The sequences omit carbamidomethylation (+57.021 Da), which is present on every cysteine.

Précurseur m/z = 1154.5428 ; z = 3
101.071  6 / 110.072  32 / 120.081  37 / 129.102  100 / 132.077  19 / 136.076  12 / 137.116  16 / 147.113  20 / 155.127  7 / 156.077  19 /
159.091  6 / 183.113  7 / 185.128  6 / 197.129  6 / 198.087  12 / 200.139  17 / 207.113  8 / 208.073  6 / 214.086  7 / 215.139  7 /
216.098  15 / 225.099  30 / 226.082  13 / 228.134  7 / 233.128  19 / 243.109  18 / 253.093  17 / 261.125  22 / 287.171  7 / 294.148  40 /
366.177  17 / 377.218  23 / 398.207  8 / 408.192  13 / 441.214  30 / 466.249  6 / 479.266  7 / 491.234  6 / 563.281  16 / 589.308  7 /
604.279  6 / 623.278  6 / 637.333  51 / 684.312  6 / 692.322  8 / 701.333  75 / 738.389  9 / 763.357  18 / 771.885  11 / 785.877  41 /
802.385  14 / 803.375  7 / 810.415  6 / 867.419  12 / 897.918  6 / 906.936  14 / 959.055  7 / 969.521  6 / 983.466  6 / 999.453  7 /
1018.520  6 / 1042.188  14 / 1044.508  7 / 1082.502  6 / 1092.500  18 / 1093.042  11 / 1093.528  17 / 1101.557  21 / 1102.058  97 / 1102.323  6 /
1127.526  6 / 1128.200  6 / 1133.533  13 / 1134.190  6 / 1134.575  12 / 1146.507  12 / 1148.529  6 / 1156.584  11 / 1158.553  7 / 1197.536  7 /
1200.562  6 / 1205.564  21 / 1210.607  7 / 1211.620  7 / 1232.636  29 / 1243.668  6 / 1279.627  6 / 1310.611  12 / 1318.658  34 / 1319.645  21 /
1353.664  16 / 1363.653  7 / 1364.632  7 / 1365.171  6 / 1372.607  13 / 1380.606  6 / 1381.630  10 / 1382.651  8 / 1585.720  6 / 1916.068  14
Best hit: KASFEEASNQLIN(deam)HIEQFLDTNETPYFM(ox)K
Assignment confidence: fairly high, 90%
Could also be: none found
Formula: C154H229N37O52S
Calculated mass: 3460.6133 Da
Precursor error: -1.9 ppm
Explained intensity: 49%
Backbone bonds with an ion: 18 of 28
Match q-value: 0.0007
Protein: X-ray repair cross-complementing protein 5 (XRCC5, P13010)
Position in protein: 606-634
Taxon: Homo sapiens
Measured neutral mass: 3460.607 Da
Peaks accounted for: 101.071 = imm Q, 110.072 = imm H, 120.081 = imm F, 129.102 = y1-H2O, 136.076 = imm Y, 147.113 = y1, 183.113 = b2-NH3, 200.139 = b2, 287.171 = b3, 294.148 = y2, 366.177 = int IN(deam)H, 377.218 = y3-CH4SO, 408.192 = int PYF, 441.214 = y3, 563.281 = b5, 604.279 = y4, 637.333 = y5-CH4SO, 684.312 = y5-NH3, 692.322 = b6, 701.333 = y5, 763.357 = b7, 785.877 = b14++, 802.385 = y6, 867.419 = y7-CH4SO, 906.936 = b16++, 1044.508 = b18++, 1092.500 = b10, 1146.507 = y9, 1148.529 = parent-H2O+++, 1158.553 = b20++, 1197.536 = y10-CH4SO, 1200.562 = b21-NH3++, 1205.564 = b11, 1318.658 = b12

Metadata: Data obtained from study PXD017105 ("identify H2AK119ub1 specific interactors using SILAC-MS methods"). The analysed material came from Homo sapiens. The protein sample was treated with trypsin for digestion. Fragment spectra were generated by HCD and measured on Q Exactive.